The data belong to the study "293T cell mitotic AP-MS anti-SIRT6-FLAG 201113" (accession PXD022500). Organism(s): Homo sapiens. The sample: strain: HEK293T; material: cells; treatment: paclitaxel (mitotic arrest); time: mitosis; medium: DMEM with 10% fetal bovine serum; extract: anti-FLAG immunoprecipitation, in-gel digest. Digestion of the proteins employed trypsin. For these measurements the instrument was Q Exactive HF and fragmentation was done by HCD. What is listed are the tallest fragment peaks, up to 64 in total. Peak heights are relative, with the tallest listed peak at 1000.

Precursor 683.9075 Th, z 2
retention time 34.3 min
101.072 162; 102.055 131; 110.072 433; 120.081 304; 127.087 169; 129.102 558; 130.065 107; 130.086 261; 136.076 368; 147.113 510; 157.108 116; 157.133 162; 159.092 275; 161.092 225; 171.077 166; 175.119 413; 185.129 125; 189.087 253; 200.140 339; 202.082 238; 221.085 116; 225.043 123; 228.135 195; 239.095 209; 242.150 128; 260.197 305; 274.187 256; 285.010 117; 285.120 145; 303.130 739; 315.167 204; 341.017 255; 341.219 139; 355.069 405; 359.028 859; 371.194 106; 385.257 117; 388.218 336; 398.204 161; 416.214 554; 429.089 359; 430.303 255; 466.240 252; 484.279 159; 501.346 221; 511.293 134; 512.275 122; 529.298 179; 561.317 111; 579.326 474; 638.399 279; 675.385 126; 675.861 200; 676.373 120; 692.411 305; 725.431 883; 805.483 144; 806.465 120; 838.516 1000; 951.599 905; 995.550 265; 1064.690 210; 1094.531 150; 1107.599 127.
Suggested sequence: TSNLLLSHAGILK
Match probability: 99%
Other contenders: none in contention
Modifications: none
Calculated monoisotopic mass: 1365.7980 Da
Cleavages seen: 9 of 12
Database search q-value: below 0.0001
Assigned peaks: [(147.113, "y1"), (260.197, "y2"), (430.303, "y4"), (638.399, "y6"), (725.431, "y7"), (838.516, "y8"), (951.599, "y9"), (1064.690, "y10"), (189.087, "b2"), (303.130, "b3"), (416.214, "b4"), (529.298, "b5"), (129.102, "y1-H2O"), (130.086, "y1-NH3"), (171.077, "b2-H2O"), (285.120, "b3-H2O"), (398.204, "b4-H2O"), (511.293, "b5-H2O"), (512.275, "b5-NH3"), (161.092, "a2"), (388.218, "a4"), (200.140, "NL-CO internal"), (202.082, "SN internal"), (228.135, "NL internal"), (242.150, "AGI internal"), (315.167, "SNL internal"), (341.219, "NLL internal"), (110.072, "H immonium")]